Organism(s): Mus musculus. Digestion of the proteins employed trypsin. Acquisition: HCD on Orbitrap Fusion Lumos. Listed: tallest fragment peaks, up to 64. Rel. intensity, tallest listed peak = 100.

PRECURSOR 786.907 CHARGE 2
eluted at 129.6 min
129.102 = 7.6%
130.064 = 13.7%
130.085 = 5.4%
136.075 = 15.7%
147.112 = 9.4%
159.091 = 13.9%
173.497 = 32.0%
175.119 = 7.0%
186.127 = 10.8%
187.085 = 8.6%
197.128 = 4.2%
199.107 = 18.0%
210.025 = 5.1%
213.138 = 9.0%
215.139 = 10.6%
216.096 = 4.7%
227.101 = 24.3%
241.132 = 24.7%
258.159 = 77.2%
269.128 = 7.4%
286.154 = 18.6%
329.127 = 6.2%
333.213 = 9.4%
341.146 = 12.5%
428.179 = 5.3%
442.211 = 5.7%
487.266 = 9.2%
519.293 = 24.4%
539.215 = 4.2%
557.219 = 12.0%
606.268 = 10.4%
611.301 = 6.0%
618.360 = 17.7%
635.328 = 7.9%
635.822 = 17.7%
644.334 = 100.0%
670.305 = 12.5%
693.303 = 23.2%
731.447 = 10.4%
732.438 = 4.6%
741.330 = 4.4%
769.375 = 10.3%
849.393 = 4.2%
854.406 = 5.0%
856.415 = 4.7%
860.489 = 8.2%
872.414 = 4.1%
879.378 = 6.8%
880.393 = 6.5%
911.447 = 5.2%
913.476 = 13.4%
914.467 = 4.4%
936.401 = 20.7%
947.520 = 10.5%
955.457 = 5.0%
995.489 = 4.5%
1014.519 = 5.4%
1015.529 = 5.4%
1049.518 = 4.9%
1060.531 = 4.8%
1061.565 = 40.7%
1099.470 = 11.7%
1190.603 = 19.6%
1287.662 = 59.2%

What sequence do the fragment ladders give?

The precursor's neutral mass is 1571.799 Da, given m/z 786.907 and charge 2+.

y ladder as read from the C-terminus, with water plus a proton (19.018) as the base:
y1 147.112: +128.094 = K
y3 333.213: +186.101 = a gap, perhaps S + V
y4 519.293: +186.080 = W
y5 618.360: +99.067 = V
y6 731.447: +113.087 = L/I
y7 860.489: +129.042 = E
y8 947.520: +87.031 = S
y9 1061.565: +114.045 = N
y10 1190.603: +129.038 = E
y11 1287.662: +97.059 = P
Remaining mass between the last y ion and MH+: 285.14 = a gap, perhaps E + R, or V + W

b ladder, read from the N-terminal end, beginning with a proton (1.007):
b2 286.154: +285.147 = a gap, perhaps E + R, or V + W
b ion 955.457: +669.303 = a stretch that the mass alone does not identify

The steps fix [gap 285.147]PENSELVW[gap 186.101]K, where a mass stands for residues that they leave open. L is written for L/I.

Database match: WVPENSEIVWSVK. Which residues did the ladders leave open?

Gap 285.147 -> WV (285.148)
Gap 186.101 -> SV (186.100)
Total: 1571.798 Da calculated, 1571.799 Da from the precursor.

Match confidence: near certain
Fragment annotation: y1-H2O at 129.102 | y1-NH3 at 130.085 | y1 at 147.112 | imm. W at 159.091 | int. VP at 197.128 | int. PE-CO at 199.107 | int. PE at 227.101 | a2 at 258.159 | b2 at 286.154 | y3 at 333.213 | int. PEN at 341.146 | int. PENS at 428.179 | y4 at 519.293 | int. PENSE at 557.219 | y5 at 618.360 | y11-H2O 2+ at 635.328 | y11-NH3 2+ at 635.822 | y11 2+ at 644.334 | int. PENSEI at 670.305 | y6 at 731.447 | y7 at 860.489 | y8 at 947.520 | b8 at 955.457 | y9 at 1061.565 | y10 at 1190.603 | y11 at 1287.662
Likely co-fragmented peptide: LTESPC[+57.0215]ALVASQYGWSGNMER, charge 3, m/z 786.03; its peaks: y1 at 175.119 | b2 at 215.139 | y5 at 606.268 | y6 at 693.303 | b8 at 872.414 | y7 at 879.378 | y8 at 936.401 | y9 at 1099.470